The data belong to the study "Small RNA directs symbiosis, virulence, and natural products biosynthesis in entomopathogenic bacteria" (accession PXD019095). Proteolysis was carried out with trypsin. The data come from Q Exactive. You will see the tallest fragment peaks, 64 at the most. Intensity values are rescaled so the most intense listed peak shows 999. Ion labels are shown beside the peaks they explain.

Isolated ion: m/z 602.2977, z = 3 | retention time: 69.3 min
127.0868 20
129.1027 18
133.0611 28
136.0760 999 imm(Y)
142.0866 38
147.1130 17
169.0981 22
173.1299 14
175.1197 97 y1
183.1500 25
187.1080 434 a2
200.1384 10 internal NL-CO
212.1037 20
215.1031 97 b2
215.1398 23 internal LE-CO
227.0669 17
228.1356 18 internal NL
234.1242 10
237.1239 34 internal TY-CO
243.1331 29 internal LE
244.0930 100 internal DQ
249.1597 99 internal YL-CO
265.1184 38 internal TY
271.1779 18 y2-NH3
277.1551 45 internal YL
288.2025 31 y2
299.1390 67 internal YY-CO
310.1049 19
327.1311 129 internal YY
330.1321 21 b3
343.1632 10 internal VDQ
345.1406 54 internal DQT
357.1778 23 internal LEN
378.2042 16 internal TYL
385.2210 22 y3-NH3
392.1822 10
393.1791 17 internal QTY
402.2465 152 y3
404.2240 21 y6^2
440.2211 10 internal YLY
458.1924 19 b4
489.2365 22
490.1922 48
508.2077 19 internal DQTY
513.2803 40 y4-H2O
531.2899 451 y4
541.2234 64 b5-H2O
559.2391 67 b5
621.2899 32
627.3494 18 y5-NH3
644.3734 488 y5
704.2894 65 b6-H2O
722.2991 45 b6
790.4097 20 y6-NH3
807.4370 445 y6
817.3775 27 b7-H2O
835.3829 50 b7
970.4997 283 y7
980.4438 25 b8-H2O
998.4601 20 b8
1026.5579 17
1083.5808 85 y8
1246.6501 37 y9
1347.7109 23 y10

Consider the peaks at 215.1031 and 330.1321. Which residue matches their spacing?
A residue mass of 115.0269, that of aspartate (D), matches the observed gap of 115.0290.

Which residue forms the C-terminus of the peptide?
Residue: arginine (R).

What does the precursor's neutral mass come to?
1803.871 Da, which is the difference m/z − 1.00728 multiplied by 3.

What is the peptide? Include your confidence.
DVDQTYLYYLENLR
Probability: 99%

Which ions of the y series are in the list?
y1, y2, y3, y4, y5, y6, y7, y8, y9 and y10.